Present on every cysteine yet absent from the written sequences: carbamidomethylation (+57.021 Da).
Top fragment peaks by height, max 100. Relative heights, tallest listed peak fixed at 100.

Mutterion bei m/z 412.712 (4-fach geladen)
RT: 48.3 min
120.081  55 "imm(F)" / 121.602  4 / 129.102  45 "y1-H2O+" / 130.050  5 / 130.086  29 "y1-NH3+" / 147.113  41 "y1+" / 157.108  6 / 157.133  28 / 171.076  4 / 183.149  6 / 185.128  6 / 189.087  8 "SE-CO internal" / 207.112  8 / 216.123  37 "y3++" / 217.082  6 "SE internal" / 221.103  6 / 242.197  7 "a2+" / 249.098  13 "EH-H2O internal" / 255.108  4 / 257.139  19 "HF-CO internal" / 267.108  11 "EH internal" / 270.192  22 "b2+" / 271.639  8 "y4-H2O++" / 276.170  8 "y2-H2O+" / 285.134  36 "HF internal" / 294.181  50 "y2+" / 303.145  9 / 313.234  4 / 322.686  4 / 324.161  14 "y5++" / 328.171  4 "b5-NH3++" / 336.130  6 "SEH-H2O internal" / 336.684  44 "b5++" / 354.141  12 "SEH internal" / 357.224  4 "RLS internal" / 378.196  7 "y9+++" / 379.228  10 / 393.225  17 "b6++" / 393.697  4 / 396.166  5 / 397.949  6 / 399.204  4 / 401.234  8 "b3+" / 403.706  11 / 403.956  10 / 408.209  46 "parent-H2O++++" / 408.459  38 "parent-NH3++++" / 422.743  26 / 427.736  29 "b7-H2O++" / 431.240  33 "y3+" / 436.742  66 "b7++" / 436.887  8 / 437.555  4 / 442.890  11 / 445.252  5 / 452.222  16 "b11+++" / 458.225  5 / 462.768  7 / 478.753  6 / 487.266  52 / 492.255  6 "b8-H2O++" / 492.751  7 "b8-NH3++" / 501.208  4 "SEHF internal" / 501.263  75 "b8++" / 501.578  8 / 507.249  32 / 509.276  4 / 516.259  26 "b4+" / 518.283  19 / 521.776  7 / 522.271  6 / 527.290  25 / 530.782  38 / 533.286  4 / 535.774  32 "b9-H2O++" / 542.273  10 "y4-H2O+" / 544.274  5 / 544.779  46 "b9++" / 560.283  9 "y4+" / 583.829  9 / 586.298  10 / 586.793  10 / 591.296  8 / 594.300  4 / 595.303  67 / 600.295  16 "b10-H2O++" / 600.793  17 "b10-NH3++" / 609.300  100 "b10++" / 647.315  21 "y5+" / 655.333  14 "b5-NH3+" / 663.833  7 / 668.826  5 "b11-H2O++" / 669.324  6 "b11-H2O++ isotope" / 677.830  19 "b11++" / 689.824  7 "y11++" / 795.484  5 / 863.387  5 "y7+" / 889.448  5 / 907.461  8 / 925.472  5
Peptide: RLMDRLSESEHFK [confident, 99%]
Chemical formula: C70H114N22O22S | Matched intensity: 68% | Bond coverage: 11 of 12 | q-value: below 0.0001 | Protein match: Reticulocalbin-3 (LOC113508566, A0A7E5X2Q6) | Residues the ladder does not order: R1-L2

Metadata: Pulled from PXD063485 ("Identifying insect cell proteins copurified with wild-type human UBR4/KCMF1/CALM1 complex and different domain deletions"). The sample analysed here came from Trichoplusia ni. The sample: strain: High Five cells; material: purified recombinant human UBR4/KCMF1/CALM1 complex with copurified insect proteins; extract: HisTrap affinity and size-exclusion purification. Digestion: trypsin. MS2 spectra: HCD, acquired on Orbitrap Exploris 480.